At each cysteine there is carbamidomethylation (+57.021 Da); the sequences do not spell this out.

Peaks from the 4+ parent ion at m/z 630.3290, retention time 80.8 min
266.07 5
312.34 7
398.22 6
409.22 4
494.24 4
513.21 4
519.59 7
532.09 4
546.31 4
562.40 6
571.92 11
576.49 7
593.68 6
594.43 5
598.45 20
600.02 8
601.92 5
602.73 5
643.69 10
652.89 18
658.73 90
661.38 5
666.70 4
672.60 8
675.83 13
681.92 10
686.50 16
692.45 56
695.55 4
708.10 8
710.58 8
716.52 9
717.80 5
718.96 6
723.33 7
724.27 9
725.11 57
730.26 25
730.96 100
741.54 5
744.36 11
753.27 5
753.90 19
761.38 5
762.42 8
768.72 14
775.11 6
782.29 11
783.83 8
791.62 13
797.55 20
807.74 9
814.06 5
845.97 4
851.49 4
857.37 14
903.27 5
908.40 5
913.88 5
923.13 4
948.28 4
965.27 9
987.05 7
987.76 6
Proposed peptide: [Acetyl]-SSIDTPANKLQAKTLFHPEHLE
Probability correct: 0.99
Mods: acetylation on the N-terminus; Precursor error: +0.2 ppm; Matched intensity: 34%; Backbone bonds with an ion: 9 of 21; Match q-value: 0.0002; From protein: Probable phosphoadenosine phosphosulfate reductase (met16, Q10270); Residues: 2-23; Neutral mass: 2517.287 Da; Order not fixed by the main ion series: S1-D4, P6-N8, A12-L15, H17-E19, H20-E22
Fragment matches:
y3 398.22
y6 761.38
y7 908.40
y11(2+) 661.38
y12(2+) 725.11
y13(2+) 782.29
y14(2+) 845.97
y17(2+) 987.05
y17(3+) 658.73
y18(3+) 692.45
b5 546.31
b19(3+) 708.10
y12-H2O(2+) 716.52

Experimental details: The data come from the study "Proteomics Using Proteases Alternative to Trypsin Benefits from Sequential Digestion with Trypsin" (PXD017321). The sample analysed here came from Schizosaccharomyces pombe OY26. Experimental condition: strain: oy26; material: whole cell lysate; extract: in-gel digest with GluC. Protease for the digest: Glu-C. The fragmentation method was CID, and the measurements were made on LTQ Orbitrap Elite. The fragment scans are low resolution (about ±0.5 m/z).